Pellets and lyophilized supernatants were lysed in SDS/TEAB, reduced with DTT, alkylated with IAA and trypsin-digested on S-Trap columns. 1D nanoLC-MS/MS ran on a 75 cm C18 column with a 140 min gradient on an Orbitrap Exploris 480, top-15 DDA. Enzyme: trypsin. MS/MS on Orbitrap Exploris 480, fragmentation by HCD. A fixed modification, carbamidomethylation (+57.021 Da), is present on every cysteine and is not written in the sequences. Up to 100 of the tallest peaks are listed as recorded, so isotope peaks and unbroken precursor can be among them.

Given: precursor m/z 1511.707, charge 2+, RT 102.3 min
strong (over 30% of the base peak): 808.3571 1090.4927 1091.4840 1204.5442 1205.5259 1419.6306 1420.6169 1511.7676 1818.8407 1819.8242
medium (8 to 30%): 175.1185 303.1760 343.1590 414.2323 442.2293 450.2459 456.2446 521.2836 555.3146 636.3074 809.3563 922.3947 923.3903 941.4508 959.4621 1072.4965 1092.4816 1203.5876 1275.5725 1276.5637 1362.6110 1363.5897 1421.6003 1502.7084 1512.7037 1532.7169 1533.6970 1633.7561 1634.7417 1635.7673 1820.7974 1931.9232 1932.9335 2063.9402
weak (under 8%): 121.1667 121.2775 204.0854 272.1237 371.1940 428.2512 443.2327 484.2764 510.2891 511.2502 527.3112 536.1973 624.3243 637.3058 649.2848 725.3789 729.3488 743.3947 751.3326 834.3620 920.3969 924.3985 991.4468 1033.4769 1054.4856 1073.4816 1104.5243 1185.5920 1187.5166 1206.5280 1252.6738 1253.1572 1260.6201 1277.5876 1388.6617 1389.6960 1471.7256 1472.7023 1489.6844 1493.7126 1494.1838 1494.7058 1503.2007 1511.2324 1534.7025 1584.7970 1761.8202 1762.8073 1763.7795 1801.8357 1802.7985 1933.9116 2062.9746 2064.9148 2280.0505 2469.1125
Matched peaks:
y1 +R	175.1185
y2 +Q	303.1760
y3 +F	450.2459
y4 +A	521.2836
y5 +D	636.3074
y6 +D	751.3326
y7 +G	808.3571
y8 +N	922.3947
y11 +N(+0.98)PA	1205.5259
y12 +A	1276.5637
y13 +S	1363.5897
y14 +G	1420.6169
y15 +L	1533.6970
y16 +T	1634.7417
y17 +Q	1762.8073
y18 +G	1819.8242
y20 +MI	2063.9402
y22 +SE	2280.0505
b4	343.1590
b5 +V	442.2293
b6 +I	555.3146
b8 +ST	743.3947
b10 +SE	959.4621
b11 +M	1090.4927
b12 +I	1203.5876
b13 +G	1260.6201
b14 +Q	1388.6617
b20	1932.9335
y10-NH3	1073.4816
y11-H2O	1187.5166
y18-H2O	1801.8357
y18-NH3	1802.7985
b7-H2O	624.3243
b8-H2O	725.3789
b10-H2O	941.4508
b11-H2O	1072.4965
b12-H2O	1185.5920
b15-H2O	1471.7256
b15-NH3	1472.7023
b16-H2O	1584.7970
a5	414.2323
precursor-H2O 2+	1502.7084
int. DGV	272.1237
b5 13C	443.2327
y5 13C	637.3058
y7 13C	809.3563
y11 13C	1206.5280
precursor-H2O 2+ 13C	1503.2007
y15 13C	1534.7025
Ranked matches:
1) VADGVISTSEMIGQTLGSAN(+0.98)PANGDDAFQR - 80%
2) VADGVISTSEMIGQTLGSANPAN(+0.98)GDDAFQR - 5%
The doubt is over which residue is modified.
Observed mass: 3021.399 Da